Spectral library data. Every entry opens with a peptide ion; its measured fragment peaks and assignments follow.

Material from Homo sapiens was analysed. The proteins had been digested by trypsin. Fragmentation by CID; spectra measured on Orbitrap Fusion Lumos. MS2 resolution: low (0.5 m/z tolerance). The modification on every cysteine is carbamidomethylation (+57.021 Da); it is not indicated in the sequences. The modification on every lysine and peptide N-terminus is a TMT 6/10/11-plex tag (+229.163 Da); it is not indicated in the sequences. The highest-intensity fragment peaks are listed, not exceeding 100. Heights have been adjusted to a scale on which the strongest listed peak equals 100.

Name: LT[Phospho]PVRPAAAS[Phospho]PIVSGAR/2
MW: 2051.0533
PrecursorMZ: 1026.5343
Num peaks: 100
372.24 1
376.24 2
426.32 4 b2-H3PO4
681.18 4
699.40 6 y7
702.64 1
715.68 2
768.22 2
771.41 2
806.33 2
813.33 1
814.24 2
820.84 1
848.49 2
852.75 1
867.35 3
876.42 3 b5
878.48 2
882.21 1
886.63 2
893.28 2
894.29 2
899.31 2
906.43 2
907.44 3
908.98 1
910.96 2
914.52 2
916.42 3
919.46 8 y9-H2O
920.36 2 y9-H2O+i
921.33 1
922.55 1
926.46 4
927.58 3
928.48 100
929.34 8
930.07 1
937.58 41 y9
942.31 1
943.56 2
947.39 3
948.93 3
951.35 10
955.24 5
956.43 4
960.40 2
961.14 6
962.13 2
966.21 2
967.07 1
968.43 4
986.26 2
986.97 3
987.90 5
990.89 1
991.91 2
993.83 25
997.32 5
998.70 1
999.58 2
1001.98 21
1003.25 2
1004.95 3
1006.72 3
1008.56 5 y10
1010.83 1
1011.75 2
1013.31 2
1014.64 2
1017.23 2
1060.92 2
1062.59 2
1078.43 2
1087.98 2
1106.54 2
1110.03 1
1131.21 1
1137.53 1
1139.45 1
1157.64 2
1162.31 1
1163.51 1
1175.54 2
1176.17 3
1177.16 2
1210.43 2
1211.64 1
1246.48 5
1255.66 4 b10-H3PO4
1263.03 1
1273.09 2
1430.84 3 y15-H3PO4
1528.84 3 y15
1541.57 2
1583.04 2
1662.95 1
1823.81 1
1824.80 2
1826.90 2
Probability: 85%
Alternative assignments: LT[Phospho]PVRPAAASPIVS[Phospho]GAR (confidence 15%)